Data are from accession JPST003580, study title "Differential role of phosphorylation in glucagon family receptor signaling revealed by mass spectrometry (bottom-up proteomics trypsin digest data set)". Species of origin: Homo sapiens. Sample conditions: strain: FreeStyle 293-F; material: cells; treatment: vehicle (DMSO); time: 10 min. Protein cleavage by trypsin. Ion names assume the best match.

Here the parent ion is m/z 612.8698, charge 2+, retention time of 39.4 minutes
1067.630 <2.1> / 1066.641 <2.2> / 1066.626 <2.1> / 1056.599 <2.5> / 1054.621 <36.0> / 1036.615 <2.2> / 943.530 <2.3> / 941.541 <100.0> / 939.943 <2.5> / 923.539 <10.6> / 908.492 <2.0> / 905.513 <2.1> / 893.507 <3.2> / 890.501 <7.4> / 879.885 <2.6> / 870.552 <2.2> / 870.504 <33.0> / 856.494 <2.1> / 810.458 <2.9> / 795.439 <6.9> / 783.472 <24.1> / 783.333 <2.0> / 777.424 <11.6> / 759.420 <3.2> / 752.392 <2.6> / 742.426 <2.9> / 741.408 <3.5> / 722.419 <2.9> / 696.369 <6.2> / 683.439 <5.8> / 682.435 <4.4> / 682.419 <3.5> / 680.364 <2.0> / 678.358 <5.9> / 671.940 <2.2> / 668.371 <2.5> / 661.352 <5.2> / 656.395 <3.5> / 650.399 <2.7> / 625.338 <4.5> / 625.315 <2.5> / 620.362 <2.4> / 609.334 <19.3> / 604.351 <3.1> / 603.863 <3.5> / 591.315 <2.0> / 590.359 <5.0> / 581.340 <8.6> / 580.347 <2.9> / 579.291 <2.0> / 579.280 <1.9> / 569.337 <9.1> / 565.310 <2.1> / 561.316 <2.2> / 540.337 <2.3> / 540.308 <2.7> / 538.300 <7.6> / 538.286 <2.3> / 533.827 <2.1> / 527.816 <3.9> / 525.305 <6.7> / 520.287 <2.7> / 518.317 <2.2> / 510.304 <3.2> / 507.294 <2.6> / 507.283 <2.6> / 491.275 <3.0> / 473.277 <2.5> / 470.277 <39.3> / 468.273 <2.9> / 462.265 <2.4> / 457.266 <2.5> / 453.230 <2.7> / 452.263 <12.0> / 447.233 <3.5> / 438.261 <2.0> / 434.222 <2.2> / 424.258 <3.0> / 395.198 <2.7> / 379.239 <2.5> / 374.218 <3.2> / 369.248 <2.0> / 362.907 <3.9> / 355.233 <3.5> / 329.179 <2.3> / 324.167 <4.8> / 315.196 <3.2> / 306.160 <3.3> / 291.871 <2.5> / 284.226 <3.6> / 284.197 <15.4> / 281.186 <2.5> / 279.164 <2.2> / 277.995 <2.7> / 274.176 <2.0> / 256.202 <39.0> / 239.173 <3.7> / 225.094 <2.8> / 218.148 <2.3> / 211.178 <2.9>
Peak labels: 470.28 -> y4, 569.34 -> y5, 682.42 -> y6, 783.47 -> y7, 870.50 -> y8, 941.54 -> y9, 1054.62 -> y10, 527.82 -> y10^2, 284.20 -> b2, 355.23 -> b3, 656.40 -> b6, 452.26 -> y4-H2O, 923.54 -> y9-H2O, 462.27 -> y9-H2O^2, 1036.62 -> y10-H2O, 424.26 -> b4-H2O, 525.31 -> b5-H2O, 256.20 -> a2, 603.86 -> parent-H2O^2, 604.35 -> parent-NH3^2, 324.17 -> int. VHS
Potential peptides:
1) (cam)-LLASTLVHSVK, moderate
Neutral mass: 1223.725 Da